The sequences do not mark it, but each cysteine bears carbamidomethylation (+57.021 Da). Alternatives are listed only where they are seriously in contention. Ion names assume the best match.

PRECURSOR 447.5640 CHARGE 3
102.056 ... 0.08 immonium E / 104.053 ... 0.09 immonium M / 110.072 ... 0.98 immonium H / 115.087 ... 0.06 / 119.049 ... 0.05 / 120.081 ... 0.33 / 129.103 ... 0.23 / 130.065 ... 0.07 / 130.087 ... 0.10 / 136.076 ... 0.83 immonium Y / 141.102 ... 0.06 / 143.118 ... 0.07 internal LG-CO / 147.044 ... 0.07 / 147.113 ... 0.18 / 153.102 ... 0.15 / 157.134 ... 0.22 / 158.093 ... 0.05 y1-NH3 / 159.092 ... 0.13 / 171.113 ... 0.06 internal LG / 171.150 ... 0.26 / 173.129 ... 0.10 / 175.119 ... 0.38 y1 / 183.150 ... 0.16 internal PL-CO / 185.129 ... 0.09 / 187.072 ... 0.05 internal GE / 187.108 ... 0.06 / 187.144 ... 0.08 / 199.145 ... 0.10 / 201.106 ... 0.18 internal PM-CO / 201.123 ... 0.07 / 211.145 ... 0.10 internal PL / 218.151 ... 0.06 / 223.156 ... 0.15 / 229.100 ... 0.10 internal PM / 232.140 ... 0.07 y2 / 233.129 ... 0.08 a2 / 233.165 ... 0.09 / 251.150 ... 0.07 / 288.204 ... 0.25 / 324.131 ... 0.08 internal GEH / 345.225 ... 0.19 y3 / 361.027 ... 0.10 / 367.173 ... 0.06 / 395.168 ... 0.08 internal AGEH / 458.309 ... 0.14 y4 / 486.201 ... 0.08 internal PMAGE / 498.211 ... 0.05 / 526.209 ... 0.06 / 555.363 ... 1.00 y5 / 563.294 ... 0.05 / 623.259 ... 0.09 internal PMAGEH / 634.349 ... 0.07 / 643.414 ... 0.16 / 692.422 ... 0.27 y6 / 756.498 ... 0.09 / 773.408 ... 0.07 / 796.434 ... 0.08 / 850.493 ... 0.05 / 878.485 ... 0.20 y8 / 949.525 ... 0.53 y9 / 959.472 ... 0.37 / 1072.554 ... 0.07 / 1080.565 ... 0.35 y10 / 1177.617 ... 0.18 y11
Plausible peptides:
1. YPMAGEHPLLGR (prob. 99%)
Modifications: none
Formula: C60H93N17O16S
Theoretical neutral mass: 1339.6707 Da
Error: -0.4 ppm
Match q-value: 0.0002
Order taken from the database: G5-E6

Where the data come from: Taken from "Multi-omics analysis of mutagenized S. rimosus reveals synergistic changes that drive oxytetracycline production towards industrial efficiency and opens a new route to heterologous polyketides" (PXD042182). This one is from Streptomyces rimosus subsp. rimosus. Experimental condition: material: cells. Protein cleavage by trypsin. Mass spectrometer: Q Exactive HF. Peaks come from MaxQuant's processed lists, in which most multiply charged fragments are given as 1+.